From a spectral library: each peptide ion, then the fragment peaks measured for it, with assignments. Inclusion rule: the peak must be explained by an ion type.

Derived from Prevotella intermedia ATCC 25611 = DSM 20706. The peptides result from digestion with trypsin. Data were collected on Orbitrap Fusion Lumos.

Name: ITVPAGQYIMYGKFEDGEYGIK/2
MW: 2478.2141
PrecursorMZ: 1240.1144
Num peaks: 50
120.080 4 immonium F
129.102 7 y1-H2O
130.086 6 y1-NH3
136.075 6 immonium Y
141.102 3 int(PA-CO)
147.113 18 y1
169.097 12 int(PA)
186.087 8 int(GQ)
187.144 11 a2
197.128 45 b2-H2O
215.139 21 b2
226.118 14 int(PAG)
257.124 4 int(AGQ)
260.196 6 y2
268.166 5 int(VPA)
296.197 28 b3-H2O
302.099 4 int(EDG)
317.218 22 y3
349.151 9 int(GQY)
354.177 58 int(PAGQ)
405.214 5 int(QYI)
408.194 6 int(YIM)
462.233 5 int(GQYI)
480.282 35 y4
517.241 51 int(PAGQY)
630.325 39 int(PAGQYI)
649.368 6 b7-H2O
666.346 59 y6
781.374 19 y7
812.430 10 b8-H2O
906.926 8 y15++
910.413 21 y8
999.467 18 y17++
1057.478 34 y9
1074.514 9 y19-H2O++
1075.004 16 y19-NH3++
1083.513 100 y19++
1133.047 12 y20++
1133.551 21 y20++ iso1
1185.576 16 y10
1224.591 7 y11-H2O
1242.599 76 y11
1405.661 52 y12
1518.691 5 y13-H2O
1536.702 71 y13
1649.786 39 y14
1812.847 29 y15
1923.896 6 y16-NH3
1997.925 9 y17
1998.933 13 y17 iso1
Estimated probability: 99%

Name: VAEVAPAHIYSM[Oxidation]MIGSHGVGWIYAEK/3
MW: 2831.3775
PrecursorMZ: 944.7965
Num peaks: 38
110.071 30 immonium H
129.102 50 y1-H2O
130.086 19 y1-NH3
136.075 40 immonium Y
143.117 18 a2
147.112 27 y1
159.091 13 immonium W
171.113 62 b2
201.087 12 int(AE)
201.123 11 int(EV-CO)
209.104 11 int(AH)
229.119 13 int(EV)
251.151 8 int(HI)
258.145 16 y2-H2O
276.155 9 y2
300.155 100 b3
306.156 24 int(PAH)
347.192 17 y3
371.193 34 int(AEVA)
371.229 21 a4
399.224 26 b4
419.239 17 int(PAHI)
470.260 13 b5
510.256 37 y4
580.299 18 y10++
623.337 18 y5
643.318 11 b12++
866.443 29 y7
923.463 14 p-CH4SO+++
964.447 13 y17-NH3++
1022.531 33 y9
1150.062 22 y21-CH4SO++
1150.571 35 y21-CH4SO++ iso1
1159.590 14 y10
1182.067 14 y21++
1217.585 12 y22++
1218.085 31 y22++ iso1
1303.640 36 y12
Estimated probability: 85%
Alternatives: VAEVAPAHIYSMM[Oxidation]IGSHGVGWIYAEK - 10%